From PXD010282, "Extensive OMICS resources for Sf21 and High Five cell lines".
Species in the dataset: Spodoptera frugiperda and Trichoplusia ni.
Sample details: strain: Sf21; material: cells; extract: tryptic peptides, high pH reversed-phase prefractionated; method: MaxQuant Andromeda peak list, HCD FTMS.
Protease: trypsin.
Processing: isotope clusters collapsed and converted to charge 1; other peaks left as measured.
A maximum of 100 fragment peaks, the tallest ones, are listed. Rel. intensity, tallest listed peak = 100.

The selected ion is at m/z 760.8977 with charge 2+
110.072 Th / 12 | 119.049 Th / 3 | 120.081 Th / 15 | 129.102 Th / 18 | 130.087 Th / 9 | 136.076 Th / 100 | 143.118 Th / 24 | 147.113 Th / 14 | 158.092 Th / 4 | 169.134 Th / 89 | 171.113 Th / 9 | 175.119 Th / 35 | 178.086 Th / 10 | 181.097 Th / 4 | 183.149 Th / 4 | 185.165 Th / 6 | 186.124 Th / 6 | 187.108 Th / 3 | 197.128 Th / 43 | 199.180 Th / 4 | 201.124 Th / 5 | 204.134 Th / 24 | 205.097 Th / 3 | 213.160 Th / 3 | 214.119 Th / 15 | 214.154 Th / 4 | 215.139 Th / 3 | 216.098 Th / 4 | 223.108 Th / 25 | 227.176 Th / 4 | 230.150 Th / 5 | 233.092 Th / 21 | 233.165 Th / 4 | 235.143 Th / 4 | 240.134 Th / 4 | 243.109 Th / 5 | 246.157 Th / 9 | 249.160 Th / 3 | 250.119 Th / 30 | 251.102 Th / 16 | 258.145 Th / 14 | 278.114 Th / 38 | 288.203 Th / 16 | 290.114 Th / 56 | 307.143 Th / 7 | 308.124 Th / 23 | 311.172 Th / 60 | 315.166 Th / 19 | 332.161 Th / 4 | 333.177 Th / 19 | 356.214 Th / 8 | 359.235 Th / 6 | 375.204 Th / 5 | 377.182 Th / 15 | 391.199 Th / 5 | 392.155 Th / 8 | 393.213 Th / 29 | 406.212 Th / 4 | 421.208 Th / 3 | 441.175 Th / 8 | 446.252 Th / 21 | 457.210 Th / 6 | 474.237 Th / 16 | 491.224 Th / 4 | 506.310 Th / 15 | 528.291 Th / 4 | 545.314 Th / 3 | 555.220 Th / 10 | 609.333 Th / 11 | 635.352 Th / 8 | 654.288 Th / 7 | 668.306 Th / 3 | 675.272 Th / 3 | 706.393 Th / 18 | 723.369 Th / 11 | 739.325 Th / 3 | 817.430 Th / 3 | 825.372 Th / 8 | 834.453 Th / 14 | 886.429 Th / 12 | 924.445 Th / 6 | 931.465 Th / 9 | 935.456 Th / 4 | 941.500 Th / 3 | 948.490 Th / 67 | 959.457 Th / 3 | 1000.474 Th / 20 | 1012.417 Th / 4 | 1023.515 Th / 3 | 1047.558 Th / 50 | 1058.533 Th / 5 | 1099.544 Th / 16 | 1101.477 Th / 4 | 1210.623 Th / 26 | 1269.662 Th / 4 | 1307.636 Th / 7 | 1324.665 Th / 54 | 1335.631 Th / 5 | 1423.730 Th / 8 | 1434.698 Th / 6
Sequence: PVNYVNQAEFIAR
Chance of being right: 0.99
Molecular formula: C69H105N19O20 | Error: +1.7 ppm | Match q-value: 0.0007 | Observed mass: 1519.781 Da | Order not fixed by the main ion series: F10-I11
Assignments: 136.08 [immonium Y] | 169.13 [a2+] | 948.49 [y8+] | 311.17 [b3+] | 1324.67 [y11+] | 1047.56 [y9+] | 197.13 [b2+] | 278.11 [int(NY)] | 175.12 [y1+] | 250.12 [int(NY-CO)] | 1210.62 [y10+] | 706.39 [y6+] | 474.24 [b4+] | 506.31 [y4+] | 377.18 [int(VNY)] | 120.08 [immonium F] | 214.12 [int(VN)] | 834.45 [y7+] | 246.16 [y2+] | 931.47 [y8-NH3+] | 1423.73 [y12+] | 635.35 [y5+] | 1307.64 [y11-NH3+] | 457.21 [b4-NH3+] | 186.12 [int(VN-CO)] | 243.11 [int(NQ)] | 491.22 [int(NYVN)] | 158.09 [y1-NH3+]